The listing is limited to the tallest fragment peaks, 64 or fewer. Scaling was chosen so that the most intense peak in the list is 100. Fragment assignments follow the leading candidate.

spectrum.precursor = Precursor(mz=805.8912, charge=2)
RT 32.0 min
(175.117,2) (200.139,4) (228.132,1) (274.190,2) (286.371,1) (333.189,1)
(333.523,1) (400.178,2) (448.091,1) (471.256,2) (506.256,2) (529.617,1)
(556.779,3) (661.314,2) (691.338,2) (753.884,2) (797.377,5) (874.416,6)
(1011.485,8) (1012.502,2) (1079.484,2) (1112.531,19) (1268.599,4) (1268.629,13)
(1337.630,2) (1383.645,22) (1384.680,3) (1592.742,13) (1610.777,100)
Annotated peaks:
- 175.117: y1
- 200.139: a2
- 228.132: b2
- 274.190: y2
- 400.178: b4
- 506.256: y8++
- 556.779: y9++
- 661.314: y5
- 797.377: p-NH3++
- 874.416: y7
- 1011.485: y8
- 1112.531: y9
- 1268.629: y11
- 1383.645: y12
- 1610.777: p
Ranking: {"NIDGVTHNVEEEVR": 0.99}
Chemical formula: C66H107N21O26; Error: -1.1 ppm; Backbone bonds with an ion: 9 of 13; Organism: Drosophila melanogaster; Observed mass: 1609.768 Da

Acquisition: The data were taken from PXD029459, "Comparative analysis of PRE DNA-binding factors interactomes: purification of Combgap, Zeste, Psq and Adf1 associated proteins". The sample analysed here came from Drosophila melanogaster. The sample: strain: S2 cells; material: nuclear extract; extract: immunoprecipitation eluate. The proteins underwent trypsin digestion. The mass spectrometer was Orbitrap Fusion Lumos.